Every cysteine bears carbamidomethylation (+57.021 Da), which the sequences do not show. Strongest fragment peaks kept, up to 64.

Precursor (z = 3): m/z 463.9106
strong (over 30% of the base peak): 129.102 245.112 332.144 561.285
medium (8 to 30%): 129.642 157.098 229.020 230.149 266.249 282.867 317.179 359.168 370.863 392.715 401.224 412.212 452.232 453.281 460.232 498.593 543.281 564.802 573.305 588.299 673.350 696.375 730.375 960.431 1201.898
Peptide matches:
1) KDKVSDGVTKSPE (0.99)
Modifications: none; Chemical formula: C58H100N16O23; Explained intensity: 66%; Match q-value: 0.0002; From protein: Microtubule-associated protein 2 (MAP2, P11137); Location: 1524-1536; Protein's organism: Homo sapiens; Measured neutral mass: 1388.710 Da; Order taken from the database: K1-D6, P12-E13
Peak identities: 129.102 internal GV-CO, 157.098 internal GV, 230.149 internal TK, 245.112 y2, 317.179 internal TKS, 332.144 y3, 453.281 b4-H2O, 460.232 y4, 543.281 y5-H2O, 561.285 y5, 564.802 b11-NH3^2+, 573.305 b11^2+, 673.350 b6, 730.375 b7

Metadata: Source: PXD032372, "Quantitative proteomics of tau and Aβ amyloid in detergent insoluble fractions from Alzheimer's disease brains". Source species: Homo sapiens. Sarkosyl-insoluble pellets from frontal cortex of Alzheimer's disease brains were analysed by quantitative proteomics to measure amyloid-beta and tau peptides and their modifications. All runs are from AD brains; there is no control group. Cleaved with Lys-N. Measured on Orbitrap Eclipse (HCD).